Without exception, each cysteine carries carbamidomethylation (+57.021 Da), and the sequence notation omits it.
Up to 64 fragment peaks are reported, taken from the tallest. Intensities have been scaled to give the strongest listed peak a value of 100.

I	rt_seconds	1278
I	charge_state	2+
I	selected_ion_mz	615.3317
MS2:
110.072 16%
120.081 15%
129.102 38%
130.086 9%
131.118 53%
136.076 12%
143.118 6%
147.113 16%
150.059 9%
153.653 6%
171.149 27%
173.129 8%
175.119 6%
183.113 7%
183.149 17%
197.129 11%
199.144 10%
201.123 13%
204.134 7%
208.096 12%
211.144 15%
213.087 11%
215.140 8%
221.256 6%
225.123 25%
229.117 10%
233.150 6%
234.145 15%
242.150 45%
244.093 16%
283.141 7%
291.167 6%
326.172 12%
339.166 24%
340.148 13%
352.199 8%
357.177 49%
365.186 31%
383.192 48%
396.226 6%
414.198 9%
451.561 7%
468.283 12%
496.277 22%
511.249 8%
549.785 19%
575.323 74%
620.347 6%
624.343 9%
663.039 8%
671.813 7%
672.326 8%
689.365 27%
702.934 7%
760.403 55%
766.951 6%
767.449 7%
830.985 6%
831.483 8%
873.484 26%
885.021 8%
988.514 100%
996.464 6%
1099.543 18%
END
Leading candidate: LQDIANPIMSK
Confidence: confident
Formula: C53H92N14O17S
Calculated mass: 1228.6486 Da
Intensity explained: 60%
Backbone bonds with an ion: 8 of 10
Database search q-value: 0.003
Protein match: Heat shock protein SSA1 (SSA1, P10591)
Residues: 594-604
Observed mass: 1228.649 Da
Assignments:
| m/z | ion |
|---|---|
| 988.514 | y9 |
| 575.323 | y5 |
| 760.403 | y7 |
| 357.177 | b3 |
| 242.150 | b2 |
| 129.102 | y1-H2O |
| 365.186 | y3 |
| 689.365 | y6 |
| 873.484 | y8 |
| 225.123 | b2-NH3 |
| 339.166 | b3-H2O |
| 549.785 | y10-H2O^2 |
| 1099.543 | y10-NH3 |
| 183.149 | int(PI-CO) |
| 147.113 | y1 |
| 244.093 | int(QD) |
| 234.145 | y2 |
| 211.144 | int(PI) |
| 340.148 | b3-NH3 |
| 201.123 | int(DI-CO) |
| 229.117 | int(DI) |
| 130.086 | y1-NH3 |
| 414.198 | int(DIAN) |
| 283.141 | int(ANP) |
| 396.226 | int(IANP) |

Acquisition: This sample is of Saccharomyces cerevisiae origin. Sample conditions: material: affinity-purified protein complexes from cell lysate; medium: YPD rich medium; time: grown to OD600 1.0; extract: anti-FLAG or IgG bead affinity purification, on-bead trypsin digest. The proteins were cleaved with trypsin. Note that the data were acquired on Q Exactive HF with HCD fragmentation.